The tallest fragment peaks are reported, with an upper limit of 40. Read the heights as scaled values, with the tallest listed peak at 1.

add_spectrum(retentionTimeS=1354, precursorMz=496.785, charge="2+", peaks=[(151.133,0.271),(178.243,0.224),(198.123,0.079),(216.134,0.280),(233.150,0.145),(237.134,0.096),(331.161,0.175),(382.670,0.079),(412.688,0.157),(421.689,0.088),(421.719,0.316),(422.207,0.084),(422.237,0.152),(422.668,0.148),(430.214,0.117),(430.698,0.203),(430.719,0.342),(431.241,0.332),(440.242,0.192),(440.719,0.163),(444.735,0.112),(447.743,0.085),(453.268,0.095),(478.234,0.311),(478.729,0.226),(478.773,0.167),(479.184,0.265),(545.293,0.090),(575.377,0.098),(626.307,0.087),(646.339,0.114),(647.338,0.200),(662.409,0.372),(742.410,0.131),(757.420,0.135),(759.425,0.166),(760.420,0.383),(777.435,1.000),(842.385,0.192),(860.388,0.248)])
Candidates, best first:
1. SKDSTKLTL, probability 99%
PTMs: none | Elemental formula: C42H77N11O16 | Share of listed intensity explained: 43% | Protein match: Nipped-B-like protein (NIPBL, Q6KC79) | Organism: Homo sapiens | Neutral mass: 991.555 Da | Order not fixed by the main ion series: T5-K6
Labelled peaks: 198.123 = b(2)-H2O | 216.134 = b(2) | 233.150 = y(2) | 331.161 = b(3) | 431.241 = b(8)++ | 453.268 = y(8)++ | 575.377 = y(5) | 647.338 = b(6) | 662.409 = y(6) | 742.410 = b(7)-H2O | 759.425 = y(7)-H2O | 760.420 = b(7) | 777.435 = y(7)

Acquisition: The specimen is from Homo sapiens. No enzymatic digestion preceded the measurement of these peptides. Peptides were fragmented with CID.